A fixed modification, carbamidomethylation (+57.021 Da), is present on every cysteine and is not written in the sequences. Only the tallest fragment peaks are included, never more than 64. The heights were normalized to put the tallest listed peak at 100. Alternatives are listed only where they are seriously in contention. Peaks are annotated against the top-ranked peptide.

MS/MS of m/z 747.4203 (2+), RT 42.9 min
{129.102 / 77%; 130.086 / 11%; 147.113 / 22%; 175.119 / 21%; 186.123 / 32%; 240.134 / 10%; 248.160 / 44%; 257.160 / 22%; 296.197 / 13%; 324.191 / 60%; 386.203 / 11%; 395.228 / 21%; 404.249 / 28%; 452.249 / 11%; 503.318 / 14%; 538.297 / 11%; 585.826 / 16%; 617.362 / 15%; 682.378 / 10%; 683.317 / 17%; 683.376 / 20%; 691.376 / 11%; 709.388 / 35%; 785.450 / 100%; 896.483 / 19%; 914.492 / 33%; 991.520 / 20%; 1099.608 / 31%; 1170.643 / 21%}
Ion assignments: y1 at 147.113 | y2 at 248.160 | y4 at 404.249 | y5 at 503.318 | y6 at 617.362 | y8 at 785.450 | y9 at 914.492 | y11 at 1099.608 | y12 at 1170.643 | y12++ at 585.826 | b3 at 324.191 | b4 at 395.228 | b5 at 452.249 | b7 at 709.388 | b10 at 991.520 | y1-H2O at 129.102 | y1-NH3 at 130.086 | y9-H2O at 896.483 | b7-H2O at 691.376 | a3 at 296.197 | internal GK at 186.123 | internal AGK at 257.160 | internal AGKE at 386.203 | internal PANVGV at 538.297
Possible sequences:
1. [Gln->pyro-Glu]-QLVAGKEPANVGVTK (99%)
Modifications: cyclisation to pyroglutamate on the N-terminus | Elemental formula: C66H112N18O21 | Monoisotopic mass: 1492.8249 Da | Share of listed intensity explained: 90% | Taxon: Homo sapiens | Observed mass: 1492.826 Da | Residues the ladder does not order: Q1-V3, P8-A9, G12-V13

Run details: Species of origin: Homo sapiens. Sample conditions: clinical group: histologically normal; time: adult; material: frontal cortex; extract: basic reversed-phase peptide fractionation; method: basic reversed-phase fractionation, LTQ Orbitrap Elite; fraction: 12. Fragment ions were generated by HCD.